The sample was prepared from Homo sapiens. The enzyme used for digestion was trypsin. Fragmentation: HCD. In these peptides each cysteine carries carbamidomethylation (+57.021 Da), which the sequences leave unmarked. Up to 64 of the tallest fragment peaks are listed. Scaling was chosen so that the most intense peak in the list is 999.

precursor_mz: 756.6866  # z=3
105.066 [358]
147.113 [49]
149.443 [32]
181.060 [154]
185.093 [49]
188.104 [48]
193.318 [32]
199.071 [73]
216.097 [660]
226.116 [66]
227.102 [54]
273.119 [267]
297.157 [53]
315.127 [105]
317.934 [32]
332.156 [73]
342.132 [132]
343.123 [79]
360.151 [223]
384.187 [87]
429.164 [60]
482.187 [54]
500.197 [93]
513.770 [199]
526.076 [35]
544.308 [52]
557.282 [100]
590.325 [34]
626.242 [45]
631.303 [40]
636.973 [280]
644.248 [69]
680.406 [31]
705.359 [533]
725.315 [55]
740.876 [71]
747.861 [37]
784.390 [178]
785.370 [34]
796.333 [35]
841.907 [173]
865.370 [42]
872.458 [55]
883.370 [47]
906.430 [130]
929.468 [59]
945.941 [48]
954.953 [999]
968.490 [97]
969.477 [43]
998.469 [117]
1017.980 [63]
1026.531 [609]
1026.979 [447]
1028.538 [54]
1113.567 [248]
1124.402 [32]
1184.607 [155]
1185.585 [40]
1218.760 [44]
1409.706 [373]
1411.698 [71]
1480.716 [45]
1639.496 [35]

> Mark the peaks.
872.458  y7
1026.531  y9 +PG
513.770  y9^2
1113.567  y10 +S
557.282  y10^2
1184.607  y11 +A
1409.706  y13 +PQ
705.359  y13^2
740.876  y14^2 +A
784.390  y15^2 +S
841.907  y16^2 +D
906.430  y17^2 +E
954.953  y18^2 +P
998.469  y19^2 +S
1026.979  y20^2 +G
216.097  b2 +SQ
273.119  b3 +G
360.151  b4 +S
945.941  y18-H2O^2
1017.980  y20-H2O^2
199.071  b2-NH3
343.123  b4-NH3
188.104  a2
332.156  a4
185.093  internal SP
226.116  internal PQ
227.102  internal PE
297.157  internal APQ
342.132  internal PED
384.187  internal SAPQ
429.164  internal SPED
500.197  internal PEDSA

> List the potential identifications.
SQGSPEDSAPQASPGPSKQQER
Reliability: 0.99
Other contenders: none found

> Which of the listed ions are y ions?
y7, y9, y10, y11, y13, y14, y15, y16, y17, y18, y19 and y20.

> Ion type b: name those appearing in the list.
b2, b3 and b4.